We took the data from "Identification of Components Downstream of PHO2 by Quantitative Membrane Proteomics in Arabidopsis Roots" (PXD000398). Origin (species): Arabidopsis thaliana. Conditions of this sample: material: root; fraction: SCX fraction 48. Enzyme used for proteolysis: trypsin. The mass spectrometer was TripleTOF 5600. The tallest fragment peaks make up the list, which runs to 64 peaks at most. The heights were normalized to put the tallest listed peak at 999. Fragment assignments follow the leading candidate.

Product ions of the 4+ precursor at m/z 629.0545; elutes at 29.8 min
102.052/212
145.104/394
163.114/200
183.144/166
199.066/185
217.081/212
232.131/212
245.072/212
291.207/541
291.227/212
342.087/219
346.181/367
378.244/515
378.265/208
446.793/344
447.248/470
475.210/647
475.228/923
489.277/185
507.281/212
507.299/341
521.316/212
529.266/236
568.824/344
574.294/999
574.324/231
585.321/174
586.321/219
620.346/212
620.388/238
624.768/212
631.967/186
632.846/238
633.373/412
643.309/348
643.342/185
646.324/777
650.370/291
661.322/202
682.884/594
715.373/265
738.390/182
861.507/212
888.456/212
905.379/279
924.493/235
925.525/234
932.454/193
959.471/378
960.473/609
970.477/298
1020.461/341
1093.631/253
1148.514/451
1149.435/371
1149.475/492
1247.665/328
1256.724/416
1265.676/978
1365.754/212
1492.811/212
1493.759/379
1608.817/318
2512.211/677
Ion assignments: b_2 = 346.181 | y_2 = 378.244 | y_5++ = 446.793 | b_3 = 475.228 | y_3-H2O = 489.277 | y_3 = 507.281 | y_7++ = 568.824 | b_4 = 574.294 | b_5-H2O = 643.309 | b_5 = 661.322 | y_9++ = 682.884 | y_10-H2O++ = 738.390 | y_14++ = 970.477 | b_9 = 1149.475 | y_8-H2O = 1247.665 | y_8 = 1265.676 | y_11 = 1608.817
Assignment: [iTRAQ4plex]-SNEVSEDDEVEEDK[iTRAQ4plex]LESK[iTRAQ4plex]
Est. probability: 99%
Precursor error: -5.6 ppm; Matched intensity: 35%; Bonds covered: 11 of 17; Neutral mass: 2512.189 Da; Order taken from the database: S1-N2, E6-D7, D8-E9, E12-D13, K14-L15, S17-K18